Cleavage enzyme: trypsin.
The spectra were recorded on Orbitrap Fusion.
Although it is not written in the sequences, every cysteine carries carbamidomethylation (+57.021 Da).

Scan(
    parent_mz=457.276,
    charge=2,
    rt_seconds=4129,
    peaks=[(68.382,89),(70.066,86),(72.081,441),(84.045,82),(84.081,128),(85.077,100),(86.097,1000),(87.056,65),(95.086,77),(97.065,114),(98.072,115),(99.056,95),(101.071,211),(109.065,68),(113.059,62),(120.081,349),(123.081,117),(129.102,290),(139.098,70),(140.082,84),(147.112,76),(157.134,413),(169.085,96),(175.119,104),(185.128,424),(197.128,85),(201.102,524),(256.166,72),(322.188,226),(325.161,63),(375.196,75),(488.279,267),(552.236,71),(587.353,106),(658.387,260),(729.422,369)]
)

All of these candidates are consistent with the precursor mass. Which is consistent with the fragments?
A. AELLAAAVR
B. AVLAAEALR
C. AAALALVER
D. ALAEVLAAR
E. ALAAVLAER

E
The b and y ion matches total 1 for A, 2 for B, 2 for C, 5 for D and 8 for E.

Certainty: secure, 99%
Ion assignments:
immonium V 72.081
immonium E-18 84.045
immonium L/I 86.097
a2 157.134
y1 175.119
b2 185.128
b3 256.166
y3 375.196
y4 488.279
y5 587.353
y6 658.387
y7 729.422